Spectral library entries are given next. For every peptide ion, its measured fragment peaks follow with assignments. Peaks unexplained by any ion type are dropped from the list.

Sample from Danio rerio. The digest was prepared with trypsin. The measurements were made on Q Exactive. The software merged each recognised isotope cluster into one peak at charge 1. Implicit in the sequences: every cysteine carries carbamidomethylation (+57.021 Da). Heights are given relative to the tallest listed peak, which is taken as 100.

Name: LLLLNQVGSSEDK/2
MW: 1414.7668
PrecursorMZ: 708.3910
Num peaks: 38
101.071 4 immonium Q
102.055 3 immonium E
129.102 10 y1-H2O
130.086 5 y1-NH3
147.113 9 y1
199.180 70 a2
227.175 100 b2
228.135 5 int LN
243.109 9 int NQ
262.140 10 y2
340.259 33 b3
341.218 5 int LLN
342.179 4 int NQV
356.191 4 int LNQ
373.172 4 y3-H2O
391.183 2 y3
425.347 2 a4
453.343 2 b4
454.300 1 int LLLN
455.259 2 int LNQV
469.275 2 int LLNQ
478.213 8 y4
538.768 2 y10++
565.248 7 y5
567.383 2 b5
604.255 1 y6-H2O
622.267 46 y6
721.335 30 y7
831.379 2 y8-H2O
832.366 8 y8-NH3
849.395 10 y8
946.410 6 y9-NH3
963.436 46 y9
1059.499 5 y10-NH3
1076.521 38 y10
1172.576 5 y11-NH3
1189.604 32 y11
1302.681 3 y12
Conf.: 0.99